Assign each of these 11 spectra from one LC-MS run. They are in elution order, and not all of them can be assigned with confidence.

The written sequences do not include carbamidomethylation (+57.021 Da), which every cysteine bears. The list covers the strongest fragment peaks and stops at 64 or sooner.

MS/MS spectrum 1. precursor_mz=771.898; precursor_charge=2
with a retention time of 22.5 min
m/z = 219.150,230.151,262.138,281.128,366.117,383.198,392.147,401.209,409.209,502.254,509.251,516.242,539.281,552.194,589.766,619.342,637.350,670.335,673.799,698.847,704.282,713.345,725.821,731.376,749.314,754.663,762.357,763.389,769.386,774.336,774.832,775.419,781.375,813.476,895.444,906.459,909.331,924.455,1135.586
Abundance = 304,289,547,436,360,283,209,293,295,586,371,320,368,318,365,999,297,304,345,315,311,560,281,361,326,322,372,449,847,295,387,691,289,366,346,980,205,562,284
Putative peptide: KGQSHVEASPLFDK
Reliability: 0.90
Peak identities: [(262.138, "y2"), (383.198, "b4-H2O"), (401.209, "b4"), (409.209, "y3"), (502.254, "b10-H2O++"), (619.342, "y5"), (637.350, "b6"), (670.335, "y12-H2O++"), (698.847, "b13++"), (763.389, "p-NH3++"), (906.459, "y8"), (924.455, "b9")]

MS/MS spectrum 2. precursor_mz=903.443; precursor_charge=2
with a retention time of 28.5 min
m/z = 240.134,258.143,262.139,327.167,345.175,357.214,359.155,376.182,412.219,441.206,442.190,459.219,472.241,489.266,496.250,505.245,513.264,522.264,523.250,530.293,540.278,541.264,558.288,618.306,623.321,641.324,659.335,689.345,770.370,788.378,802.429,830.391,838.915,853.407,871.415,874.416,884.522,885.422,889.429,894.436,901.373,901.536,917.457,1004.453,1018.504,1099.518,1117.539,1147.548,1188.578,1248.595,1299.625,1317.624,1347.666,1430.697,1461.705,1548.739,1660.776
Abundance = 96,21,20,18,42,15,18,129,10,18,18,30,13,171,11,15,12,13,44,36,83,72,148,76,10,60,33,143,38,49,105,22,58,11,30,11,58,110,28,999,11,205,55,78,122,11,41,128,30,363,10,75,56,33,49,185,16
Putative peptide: EKSNVTETDIAEINDK
Reliability: 0.99
Peak identities: [(240.134, "b2-H2O"), (258.143, "b2"), (262.139, "y2"), (327.167, "b3-H2O"), (345.175, "b3"), (359.155, "y3-NH3"), (376.182, "y3"), (441.206, "b4-H2O"), (442.190, "b4-NH3"), (459.219, "b4"), (472.241, "y4-NH3"), (489.266, "y4"), (530.293, "a5"), (540.278, "b5-H2O"), (541.264, "b5-NH3"), (558.288, "b5"), (618.306, "y5"), (641.324, "b6-H2O"), (659.335, "b6"), (689.345, "y6"), (770.370, "b7-H2O"), (788.378, "b7"), (802.429, "y7"), (830.391, "b15++"), (838.915, "y15++"), (871.415, "b8-H2O"), (889.429, "b8"), (894.436, "p-H2O++"), (917.457, "y8"), (1004.453, "b9"), (1018.504, "y9"), (1099.518, "b10-H2O"), (1117.539, "b10"), (1147.548, "y10"), (1188.578, "b11"), (1248.595, "y11"), (1317.624, "b12"), (1347.666, "y12"), (1430.697, "b13"), (1461.705, "y13"), (1548.739, "y14")]

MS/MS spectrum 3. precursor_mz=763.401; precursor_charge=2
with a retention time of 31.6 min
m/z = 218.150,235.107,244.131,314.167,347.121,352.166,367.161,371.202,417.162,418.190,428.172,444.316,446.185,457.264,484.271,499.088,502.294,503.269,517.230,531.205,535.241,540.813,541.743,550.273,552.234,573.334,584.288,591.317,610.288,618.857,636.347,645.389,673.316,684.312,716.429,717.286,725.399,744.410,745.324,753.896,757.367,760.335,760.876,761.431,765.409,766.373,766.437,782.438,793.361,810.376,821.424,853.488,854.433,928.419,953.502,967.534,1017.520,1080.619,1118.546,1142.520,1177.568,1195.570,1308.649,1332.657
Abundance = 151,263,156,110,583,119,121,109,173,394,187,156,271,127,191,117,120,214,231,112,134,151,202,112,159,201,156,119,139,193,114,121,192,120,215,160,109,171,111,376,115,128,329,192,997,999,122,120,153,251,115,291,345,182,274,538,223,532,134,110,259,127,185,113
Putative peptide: SSDGVLNHANSLLAK
Reliability: 0.99
Peak identities: [(218.150, "y2"), (347.121, "b4"), (418.190, "a5"), (444.316, "y4"), (446.185, "b5"), (484.271, "y9++"), (540.813, "y10++"), (541.743, "b11++"), (618.857, "y12++"), (645.389, "y6"), (673.316, "b7"), (716.429, "y7"), (810.376, "b8"), (853.488, "y8"), (967.534, "y9"), (1080.619, "y10"), (1177.568, "b12-H2O"), (1195.570, "b12"), (1308.649, "b13")]

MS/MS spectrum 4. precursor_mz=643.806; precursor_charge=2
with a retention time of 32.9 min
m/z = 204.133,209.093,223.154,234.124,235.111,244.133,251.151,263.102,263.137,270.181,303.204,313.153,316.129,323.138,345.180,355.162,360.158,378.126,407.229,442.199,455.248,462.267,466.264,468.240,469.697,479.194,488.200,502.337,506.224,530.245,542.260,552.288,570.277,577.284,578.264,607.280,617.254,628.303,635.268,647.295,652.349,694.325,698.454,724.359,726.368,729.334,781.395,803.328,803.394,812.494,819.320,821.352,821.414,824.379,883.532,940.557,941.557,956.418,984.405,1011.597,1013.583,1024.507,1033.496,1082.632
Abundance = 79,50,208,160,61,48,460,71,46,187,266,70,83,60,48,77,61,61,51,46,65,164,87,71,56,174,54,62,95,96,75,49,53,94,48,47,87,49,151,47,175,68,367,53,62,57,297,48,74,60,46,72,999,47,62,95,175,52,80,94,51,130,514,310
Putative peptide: FDDKEWYVGK
Reliability: 0.99
Peak identities: [(204.133, "y2"), (235.111, "a2"), (263.102, "b2"), (303.204, "y3"), (378.126, "b3"), (455.248, "y7++"), (466.264, "y4"), (479.194, "internal EWY"), (488.200, "internal DDKE"), (506.224, "b4"), (570.277, "y9++"), (578.264, "internal EWYV"), (617.254, "b5-H2O"), (635.268, "b5"), (652.349, "y5"), (781.395, "y6"), (803.328, "b6-H2O"), (821.352, "b6"), (956.418, "a7"), (984.405, "b7"), (1024.507, "y8")]
Likely interfering peptide: LHPDPFDSISR, charge 2, m/z 642.32; its peaks: b2 251.151, y4 462.267, y6 724.359, y7 821.414, y9 1033.496

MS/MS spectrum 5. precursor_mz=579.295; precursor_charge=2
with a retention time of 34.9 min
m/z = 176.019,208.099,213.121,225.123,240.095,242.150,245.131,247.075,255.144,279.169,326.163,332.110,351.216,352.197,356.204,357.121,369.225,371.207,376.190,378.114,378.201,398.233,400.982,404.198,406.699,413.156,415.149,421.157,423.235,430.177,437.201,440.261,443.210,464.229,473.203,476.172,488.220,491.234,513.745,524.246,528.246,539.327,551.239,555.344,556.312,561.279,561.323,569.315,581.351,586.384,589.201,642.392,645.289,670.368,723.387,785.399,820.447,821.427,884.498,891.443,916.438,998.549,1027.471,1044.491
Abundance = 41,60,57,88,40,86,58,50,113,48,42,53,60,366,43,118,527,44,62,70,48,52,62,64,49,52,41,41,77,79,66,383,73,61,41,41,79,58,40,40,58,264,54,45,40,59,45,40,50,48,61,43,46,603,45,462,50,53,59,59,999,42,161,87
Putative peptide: LQMDMVAPPR
Reliability: 0.99
Peak identities: [(225.123, "b2-NH3"), (242.150, "b2"), (247.075, "internal MD"), (255.144, "y2-NH3"), (351.216, "y3-H2O"), (352.197, "y3-NH3"), (369.225, "y3"), (378.114, "internal MDM"), (423.235, "y4-NH3"), (440.261, "y4"), (488.220, "b4"), (513.745, "y9-H2O++"), (539.327, "y5"), (670.368, "y6"), (785.399, "y7"), (916.438, "y8"), (1027.471, "y9-NH3"), (1044.491, "y9")]

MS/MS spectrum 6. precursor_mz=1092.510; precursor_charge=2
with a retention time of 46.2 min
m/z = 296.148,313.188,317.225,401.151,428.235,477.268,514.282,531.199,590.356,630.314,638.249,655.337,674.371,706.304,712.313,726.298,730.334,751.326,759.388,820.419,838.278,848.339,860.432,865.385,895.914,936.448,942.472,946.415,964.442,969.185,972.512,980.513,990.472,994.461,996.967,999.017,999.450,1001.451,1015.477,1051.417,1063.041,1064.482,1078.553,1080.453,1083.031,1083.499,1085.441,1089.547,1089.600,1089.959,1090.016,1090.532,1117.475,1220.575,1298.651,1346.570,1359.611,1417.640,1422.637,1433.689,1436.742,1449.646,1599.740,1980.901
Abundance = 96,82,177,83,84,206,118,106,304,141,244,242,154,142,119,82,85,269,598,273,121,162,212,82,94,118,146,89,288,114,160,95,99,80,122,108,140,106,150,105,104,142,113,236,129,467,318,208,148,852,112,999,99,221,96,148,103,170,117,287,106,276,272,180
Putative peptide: FCGCLLNVMTQTPSEEIGK
Reliability: 0.90
Peak identities: [(638.249, "b5"), (751.326, "b6"), (759.388, "y7"), (848.339, "b7-NH3"), (860.432, "y8"), (865.385, "b7"), (936.448, "a8"), (946.415, "b8-H2O"), (964.442, "b8"), (1083.499, "p-H2O++"), (1089.547, "y10"), (1220.575, "y11"), (1433.689, "y13"), (1980.901, "b17")]

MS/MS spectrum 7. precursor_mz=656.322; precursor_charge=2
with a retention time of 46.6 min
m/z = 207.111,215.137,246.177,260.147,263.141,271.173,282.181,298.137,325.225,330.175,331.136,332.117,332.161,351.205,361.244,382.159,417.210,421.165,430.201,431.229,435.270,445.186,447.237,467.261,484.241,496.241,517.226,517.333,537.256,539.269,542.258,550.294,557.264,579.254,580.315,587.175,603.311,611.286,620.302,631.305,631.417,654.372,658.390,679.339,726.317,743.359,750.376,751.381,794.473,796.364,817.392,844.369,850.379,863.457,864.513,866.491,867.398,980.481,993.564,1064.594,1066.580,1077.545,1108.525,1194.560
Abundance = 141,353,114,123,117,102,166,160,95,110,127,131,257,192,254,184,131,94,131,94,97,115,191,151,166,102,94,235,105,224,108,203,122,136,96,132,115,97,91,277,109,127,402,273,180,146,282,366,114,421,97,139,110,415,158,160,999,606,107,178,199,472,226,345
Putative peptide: SFPLASDFWNK
Reliability: 0.99
Peak identities: [(207.111, "a2"), (282.181, "internal PLA"), (332.161, "b3"), (430.201, "y3-NH3"), (447.237, "y3"), (484.241, "internal PLASD"), (539.269, "y9++"), (603.311, "b6"), (631.305, "internal PLASDF"), (796.364, "y6"), (850.379, "y7-NH3"), (867.398, "y7"), (980.481, "y8"), (1077.545, "y9")]

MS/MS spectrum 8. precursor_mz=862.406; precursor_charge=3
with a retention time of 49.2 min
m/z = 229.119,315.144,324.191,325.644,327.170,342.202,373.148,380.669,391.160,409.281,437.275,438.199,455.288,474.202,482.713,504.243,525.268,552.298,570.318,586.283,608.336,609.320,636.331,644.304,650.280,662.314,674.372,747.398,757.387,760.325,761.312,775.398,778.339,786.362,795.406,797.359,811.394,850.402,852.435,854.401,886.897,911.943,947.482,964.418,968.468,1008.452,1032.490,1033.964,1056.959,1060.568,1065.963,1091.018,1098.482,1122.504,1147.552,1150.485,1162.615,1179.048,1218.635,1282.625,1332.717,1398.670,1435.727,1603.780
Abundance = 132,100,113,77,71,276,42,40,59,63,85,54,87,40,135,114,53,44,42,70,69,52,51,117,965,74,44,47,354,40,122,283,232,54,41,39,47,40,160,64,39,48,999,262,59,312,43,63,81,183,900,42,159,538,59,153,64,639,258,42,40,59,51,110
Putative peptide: EVLIDGWLHTGDVGEWQPDGSM[+15.9949]K
Reliability: 0.90
Peak identities: [(229.119, "b2"), (315.144, "internal WQ"), (324.191, "b3-H2O"), (325.644, "y6++"), (342.202, "b3"), (373.148, "internal GEW"), (380.669, "y7-H2O++"), (437.275, "b4-H2O"), (438.199, "y4"), (455.288, "b4"), (474.202, "y8-NH3++"), (482.713, "y8++"), (552.298, "b5-H2O"), (570.318, "b5"), (586.283, "y6-CH4SO"), (609.320, "b6-H2O"), (650.280, "y6"), (760.325, "y7-H2O"), (761.312, "y7-NH3"), (778.339, "y7"), (786.362, "y21+++"), (795.406, "b7-H2O"), (811.394, "b15++"), (886.897, "y16++"), (964.418, "y8"), (968.468, "b17++"), (1008.452, "y18++"), (1033.964, "y19-CH4SO++"), (1056.959, "y19-H2O++"), (1065.963, "y19++"), (1122.504, "y20++"), (1150.485, "y10"), (1179.048, "y21++"), (1435.727, "b13"), (1603.780, "b15-H2O")]
Likely interfering peptide: FGGELGTIPVDDFINK, charge 2, m/z 861.44; its peaks: b4 391.160, b5 504.243, y5 636.331, b7 662.314, b8 775.398, y8 947.482, y9 1060.568, y11 1218.635

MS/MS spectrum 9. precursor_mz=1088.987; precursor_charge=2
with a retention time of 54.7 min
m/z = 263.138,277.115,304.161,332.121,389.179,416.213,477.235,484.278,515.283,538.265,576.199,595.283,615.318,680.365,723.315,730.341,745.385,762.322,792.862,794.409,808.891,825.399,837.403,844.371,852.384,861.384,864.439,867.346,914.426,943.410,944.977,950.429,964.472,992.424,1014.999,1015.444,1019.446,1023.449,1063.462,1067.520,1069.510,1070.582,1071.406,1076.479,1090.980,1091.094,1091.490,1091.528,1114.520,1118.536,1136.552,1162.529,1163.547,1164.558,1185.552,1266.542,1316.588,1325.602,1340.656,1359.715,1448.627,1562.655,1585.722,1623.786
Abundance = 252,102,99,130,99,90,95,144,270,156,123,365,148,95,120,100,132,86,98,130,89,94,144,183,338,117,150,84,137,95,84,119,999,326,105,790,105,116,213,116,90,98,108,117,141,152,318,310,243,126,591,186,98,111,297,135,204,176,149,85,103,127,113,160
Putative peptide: AGLELMDMMAVYQEGAYER
Reliability: 0.99
Peak identities: [(304.161, "y2"), (484.278, "b5"), (538.265, "y4"), (595.283, "y5"), (615.318, "b6"), (730.341, "b7"), (852.384, "y7"), (861.384, "b8"), (992.424, "b9"), (1015.444, "y8"), (1063.462, "b10"), (1114.520, "y9"), (1162.529, "b11"), (1185.552, "y10"), (1316.588, "y11"), (1325.602, "b12"), (1562.655, "y13")]

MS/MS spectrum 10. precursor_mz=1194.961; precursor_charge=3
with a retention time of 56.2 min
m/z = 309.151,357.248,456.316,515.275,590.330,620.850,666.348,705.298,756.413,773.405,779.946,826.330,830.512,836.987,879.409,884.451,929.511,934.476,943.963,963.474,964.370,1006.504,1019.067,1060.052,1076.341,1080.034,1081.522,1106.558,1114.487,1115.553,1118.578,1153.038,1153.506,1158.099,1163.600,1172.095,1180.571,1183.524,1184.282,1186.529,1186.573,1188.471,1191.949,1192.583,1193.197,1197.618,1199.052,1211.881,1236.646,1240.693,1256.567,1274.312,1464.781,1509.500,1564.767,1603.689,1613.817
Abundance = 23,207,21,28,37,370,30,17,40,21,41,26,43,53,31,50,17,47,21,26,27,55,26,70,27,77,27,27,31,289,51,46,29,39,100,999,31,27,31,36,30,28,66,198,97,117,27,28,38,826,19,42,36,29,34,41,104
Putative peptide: SLVAIGTHDLDTLQGPFTYEALPPTDINFVPLK
Reliability: 0.60
Peak identities: [(357.248, "y3"), (456.316, "y4"), (620.850, "y11++"), (830.512, "y7"), (1006.504, "b19-H2O++"), (1060.052, "y19++"), (1080.034, "b20++"), (1106.558, "b21-H2O++"), (1115.553, "b21++"), (1172.095, "b22++"), (1240.693, "y11"), (1613.817, "b30++")]

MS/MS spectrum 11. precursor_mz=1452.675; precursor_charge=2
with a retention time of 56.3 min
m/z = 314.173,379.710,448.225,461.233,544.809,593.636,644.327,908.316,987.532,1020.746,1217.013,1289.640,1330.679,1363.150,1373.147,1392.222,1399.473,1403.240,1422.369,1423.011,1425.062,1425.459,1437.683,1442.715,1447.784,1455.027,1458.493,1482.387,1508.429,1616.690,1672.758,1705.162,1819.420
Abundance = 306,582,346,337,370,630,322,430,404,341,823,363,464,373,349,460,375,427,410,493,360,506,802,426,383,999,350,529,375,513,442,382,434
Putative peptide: DQSVLTDGDVNNEIDMLENVEIGEQK
Reliability: 0.60
Peak identities: [(461.233, "y4"), (644.327, "b6"), (1289.640, "y11")]

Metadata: Sample: Arabidopsis thaliana. GS-tagged KNL2 was affinity-purified on IgG magnetic beads from PSB-D cell extracts, separated by SDS-PAGE, and the gel lanes were sliced and digested in-gel with trypsin. Peptides were run on a C18 nanoLC coupled to a maXis plus UHR-QTOF with DDA and CID. The sample: extract: IgG bead affinity purification, in-gel tryptic digest. Cleaved with trypsin. Instrument | maXis.